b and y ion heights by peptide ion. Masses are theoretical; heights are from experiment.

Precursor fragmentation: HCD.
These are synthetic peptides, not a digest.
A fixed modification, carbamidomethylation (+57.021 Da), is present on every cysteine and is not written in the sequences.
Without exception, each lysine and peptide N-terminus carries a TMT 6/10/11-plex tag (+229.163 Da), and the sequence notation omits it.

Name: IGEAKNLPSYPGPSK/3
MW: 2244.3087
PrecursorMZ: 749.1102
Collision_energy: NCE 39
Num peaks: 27
280.684 10 y3^2
343.254 20 b1
357.721 13 y5^2
376.276 37 y1
400.276 6 b2
439.253 2 y6^2
463.308 11 y2
479.310 9 b5^2
529.318 16 b3
536.332 58 b6^2
560.361 28 y3
592.874 49 b7^2
600.355 6 b4
617.382 40 y4
641.400 5 b8^2
684.916 29 b9^2
714.435 100 y5
766.448 8 b10^2
843.485 4 b12^2
877.498 7 y6
952.038 3 y14^2
957.613 3 b5
964.530 4 y7
1061.583 17 y8
1071.656 12 b6
1174.667 3 y9
1184.740 6 b7

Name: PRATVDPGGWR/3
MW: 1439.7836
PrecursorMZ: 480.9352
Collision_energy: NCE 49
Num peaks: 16
175.119 65 y1
242.166 29 b2^2
277.684 3 b3^2
286.651 5 y5^2
328.208 14 b4^2
361.198 6 y2
377.742 6 b5^2
418.220 8 y3
435.256 54 b6^2
475.241 31 y4
483.782 2 b7^2
554.361 1 b3
572.294 100 y5
655.409 4 b4
754.477 2 b5
869.504 8 b6

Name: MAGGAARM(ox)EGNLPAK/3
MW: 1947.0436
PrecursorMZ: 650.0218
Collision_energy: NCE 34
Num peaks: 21
272.686 31 y3^2
329.228 3 y4^2
361.211 34 b1
376.276 33 y1
386.250 3 y5^2
422.737 26 b7^2
432.248 15 b2
447.313 14 y2
489.269 3 b3
496.254 2 b8^2
544.366 100 y3
546.291 5 b4
560.776 11 b9^2
617.328 11 b5
646.308 7 b11^2
688.365 8 b6
702.850 6 b12^2
758.909 3 y13^2
771.493 2 y5
786.895 2 b14^2
794.427 6 y14^2

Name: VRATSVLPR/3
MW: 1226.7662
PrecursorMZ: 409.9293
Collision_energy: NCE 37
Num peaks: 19
136.589 3 y2^2
175.119 100 y1
193.132 3 y3^2
243.174 52 b2^2
272.172 99 y2
278.692 4 b3^2
329.239 32 b1
372.732 59 b5^2
385.256 90 y3
422.266 95 b6^2
450.275 8 y8^2
478.808 62 b7^2
484.324 67 y4
571.356 100 y5
672.404 39 y6
743.441 38 y7
744.457 30 b5
843.525 39 b6
956.609 8 b7

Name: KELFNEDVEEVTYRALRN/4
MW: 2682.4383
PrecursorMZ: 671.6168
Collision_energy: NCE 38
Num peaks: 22
133.061 2 y1
289.162 2 y2
294.218 2 b1^2
358.739 20 b2^2
415.281 14 b3^2
473.283 4 y4
488.815 8 b4^2
496.785 6 y8^2
545.837 10 b5^2
561.307 4 y9^2
610.358 9 b6^2
667.871 100 b7^2
675.362 8 y11^2
717.406 12 b8^2
732.876 4 y12^2
737.728 2 b14^3
781.927 16 b9^2
797.397 3 y13^2
799.102 4 b16^3
846.448 13 b10^2
854.418 5 y14^2
927.953 5 y15^2

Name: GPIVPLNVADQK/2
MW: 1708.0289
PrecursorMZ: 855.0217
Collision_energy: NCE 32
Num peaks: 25
287.192 18 b1
376.276 12 y1
384.244 2 b2
497.328 40 b3
504.334 63 y2
557.327 5 y8^2
596.397 100 b4
606.861 2 y9^2
619.361 11 y3
690.398 13 y4
693.450 1 b5
711.930 3 y11^2
789.467 6 y5
806.534 6 b6
903.510 9 y6
920.577 7 b7
1016.594 3 y7
1019.645 7 b8
1090.682 4 b9
1113.646 97 y8
1205.709 29 b10
1212.715 10 y9
1325.799 1 y10
1333.768 3 b11
1422.852 8 y11

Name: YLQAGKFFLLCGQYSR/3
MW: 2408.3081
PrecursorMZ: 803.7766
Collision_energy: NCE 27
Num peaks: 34
175.119 45 y1
262.151 10 y2
393.234 77 b1
425.214 8 y3
506.318 45 b2
553.273 5 y4
560.350 63 b6^2
572.284 2 y9^2
610.294 23 y5
633.884 57 b7^2
634.376 70 b3
645.819 1 y10^2
705.413 21 b4
707.418 85 b8^2
762.435 11 b5
763.960 100 b9^2
770.325 43 y6
820.502 70 b10^2
824.448 12 y11^2
852.958 36 y12^2
883.409 47 y7
888.477 45 y13^2
900.518 31 b11^2
929.029 16 b12^2
952.506 57 y14^2
993.058 40 b13^2
996.493 40 y8
1009.048 74 y15^2
1074.589 13 b14^2
1118.105 35 b15^2
1143.562 36 y9
1290.630 29 y10
1704.909 4 y12
1775.946 3 y13

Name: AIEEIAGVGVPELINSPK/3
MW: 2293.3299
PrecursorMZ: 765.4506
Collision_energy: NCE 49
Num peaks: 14
301.207 30 b1
376.276 37 y1
414.291 24 b2
473.328 62 y2
543.334 40 b3
560.361 11 y3
672.377 100 b4
674.403 15 y4
785.461 36 b5
787.488 6 y5
856.498 22 b6
913.519 48 b7
1012.588 8 b8
1069.609 10 b9